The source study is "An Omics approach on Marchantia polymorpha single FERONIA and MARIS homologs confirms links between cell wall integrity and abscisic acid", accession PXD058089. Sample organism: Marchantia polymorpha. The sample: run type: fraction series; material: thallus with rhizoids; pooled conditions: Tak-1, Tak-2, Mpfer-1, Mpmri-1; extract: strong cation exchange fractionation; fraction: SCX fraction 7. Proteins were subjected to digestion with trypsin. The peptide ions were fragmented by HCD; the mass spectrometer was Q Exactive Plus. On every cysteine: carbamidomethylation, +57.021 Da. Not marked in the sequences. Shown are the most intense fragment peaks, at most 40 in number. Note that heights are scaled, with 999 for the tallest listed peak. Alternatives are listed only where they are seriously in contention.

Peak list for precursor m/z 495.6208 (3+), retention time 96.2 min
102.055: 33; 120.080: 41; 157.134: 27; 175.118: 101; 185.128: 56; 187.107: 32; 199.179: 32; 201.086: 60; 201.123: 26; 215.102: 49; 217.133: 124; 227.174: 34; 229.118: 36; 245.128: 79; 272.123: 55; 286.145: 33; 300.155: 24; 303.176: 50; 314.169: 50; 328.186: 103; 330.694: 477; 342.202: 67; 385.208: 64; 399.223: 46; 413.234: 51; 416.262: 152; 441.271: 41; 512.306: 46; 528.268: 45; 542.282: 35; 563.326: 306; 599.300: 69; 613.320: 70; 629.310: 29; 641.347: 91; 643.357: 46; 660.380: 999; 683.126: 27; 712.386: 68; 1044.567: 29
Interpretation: VDILAEALPFIQR
Reliability: 0.99
Modified residues: none | Calculated monoisotopic mass: 1483.8399 Da | Precursor error: +0.5 ppm | Measured neutral mass: 1483.841 Da
Annotation: y1 at 175.12, y2 at 303.18, y3 at 416.26, y4 at 563.33, y5 at 660.38, y5++ at 330.69, b2 at 215.10, b3 at 328.19, b4 at 441.27, b5 at 512.31, b6 at 641.35, b7 at 712.39, y5-NH3 at 643.36, a2 at 187.11, LA-CO internal at 157.13, LA internal at 185.13, IL-CO internal at 199.18, AE internal at 201.09, DI-CO internal at 201.12, PF-CO internal at 217.13, IL internal at 227.17, DI internal at 229.12, PF internal at 245.13, AEA internal at 272.12, LAE internal at 314.17, DIL internal at 342.20, LAEA internal at 385.21, DILA internal at 413.23, Imm-E at 102.06, Imm-F at 120.08